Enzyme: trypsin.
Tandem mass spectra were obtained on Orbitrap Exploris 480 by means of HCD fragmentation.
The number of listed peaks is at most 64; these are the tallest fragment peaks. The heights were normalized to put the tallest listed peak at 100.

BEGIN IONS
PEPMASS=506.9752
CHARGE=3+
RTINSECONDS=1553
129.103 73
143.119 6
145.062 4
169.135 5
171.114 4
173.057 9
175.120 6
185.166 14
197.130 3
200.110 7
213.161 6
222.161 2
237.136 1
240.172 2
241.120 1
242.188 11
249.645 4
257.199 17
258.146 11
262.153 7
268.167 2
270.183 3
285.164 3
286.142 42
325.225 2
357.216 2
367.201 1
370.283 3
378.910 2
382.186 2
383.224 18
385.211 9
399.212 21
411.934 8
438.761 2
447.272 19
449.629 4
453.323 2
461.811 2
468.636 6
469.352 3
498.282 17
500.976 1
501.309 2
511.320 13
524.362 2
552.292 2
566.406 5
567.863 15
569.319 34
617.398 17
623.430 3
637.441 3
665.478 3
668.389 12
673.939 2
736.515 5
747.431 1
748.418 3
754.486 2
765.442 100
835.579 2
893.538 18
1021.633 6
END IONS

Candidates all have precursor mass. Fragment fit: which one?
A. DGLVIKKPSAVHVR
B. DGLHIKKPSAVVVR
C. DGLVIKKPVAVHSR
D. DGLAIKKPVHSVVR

Which one? C, DGLVIKKPVAVHSR. Counting the matched b and y ions gives 15 for A, 5 for B, 20 for C and 5 for D.

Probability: 0.99
Annotation:
y7 765.44
b3 286.14
y5 569.32
y3 399.21
y8^2 447.27
y7^2 383.22
y8 893.54
y11^2 617.40
KK internal 257.20
y4 498.28
y10^2 567.86
LV-CO internal 185.17
y6 668.39
IK internal 242.19
a3 258.15
b2 173.06
b4 385.21
y11^3 411.93
y2 262.15
y3^2 200.11
y13^3 468.64
LV internal 213.16
GL-CO internal 143.12
y1 175.12
PV-CO internal 169.14
y12^3 449.63
a2 145.06
GL internal 171.11
y4^2 249.65
y7-NH3 748.42
IKK internal 370.28
GLV internal 270.18
VIKK internal 469.35
PV internal 197.13
y5^2 285.16
b7 754.49
y12^2 673.94
y8-NH3^2 438.76
parent-H2O^3 iso1 501.31
KKPV internal 453.32
y3-NH3 382.19
PVA internal 268.17
y5-NH3 552.29
KPV internal 325.23
a4 357.22
y7-H2O 747.43
parent-H2O^3 500.98
b4-H2O 367.20
VH internal 237.14